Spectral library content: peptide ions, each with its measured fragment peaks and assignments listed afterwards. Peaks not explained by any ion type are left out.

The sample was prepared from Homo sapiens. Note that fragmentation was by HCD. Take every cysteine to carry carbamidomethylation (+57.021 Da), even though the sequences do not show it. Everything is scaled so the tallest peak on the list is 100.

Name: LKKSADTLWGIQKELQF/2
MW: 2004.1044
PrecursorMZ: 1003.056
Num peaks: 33
101.071 51 Q immonium
120.081 50 F immonium
159.092 18 W immonium
242.150 65 int. IQ
242.186 96 b2
257.198 15 int. KK
276.133 79 y2-18
277.118 64 y2-17
294.144 46 y2
299.170 15 int. GIQ
370.283 15 b3
499.284 15 int. IQKE
643.374 83 b6
664.363 67 y5
774.403 13 y6-18
775.397 18 y6-17
790.943 18 b14-18^2
792.421 47 y6
799.941 48 b14^2
856.483 66 b15^2
856.992 99 b15^2+i
882.467 43 y15^2
912.002 34 b16-17^2
920.515 100 b16^2
962.529 68 y8
1025.570 14 b9-18
1043.584 88 b9
1130.595 14 y9-18
1148.599 48 y9
1213.690 51 b11
1261.692 15 y10
1362.736 37 y11
1635.830 17 y14
Assignment confidence: almost certain

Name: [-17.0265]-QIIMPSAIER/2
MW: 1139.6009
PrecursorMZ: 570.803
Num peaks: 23
157.097 1 int. PS-28
158.093 1 y1-17
167.082 1 int. PS-18
175.118 14 y1
185.091 2 int. PS
197.127 3 a2
225.123 2 b2
238.117 4 int. PSA-18
256.127 3 int. PSA
287.134 1 y2-17
304.159 3 y2
310.210 16 a3
336.685 14 y6^2
338.205 42 b3
400.220 1 y3-17
417.243 4 y3
488.280 7 y4
498.255 1 int. PSAIE
557.302 1 y5-18
575.311 15 y5
654.352 6 y6-18
672.363 100 y6
803.403 5 y7
Assignment confidence: almost certain

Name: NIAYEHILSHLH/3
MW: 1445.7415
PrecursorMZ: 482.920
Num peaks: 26
110.072 29 H immonium
136.076 13 Y immonium
156.077 56 y1
183.114 15 int. LS-18
200.140 100 a2
201.124 23 int. LS
207.114 11 int. AY-28
228.135 18 b2
235.109 6 int. AY
251.152 8 y2-18
267.110 5 int. EH
269.162 12 y2
299.173 4 b3
338.184 11 int. LSH
406.223 4 y3
428.746 15 y7^2
430.175 5 int. YEH
451.269 7 int. HILS
493.258 22 y4
501.212 11 int. AYEH
574.800 19 y9^2
601.310 5 y10-18^2
606.340 22 y5
610.318 57 y10^2
719.424 16 y6
856.481 9 y7
Assignment confidence: almost certain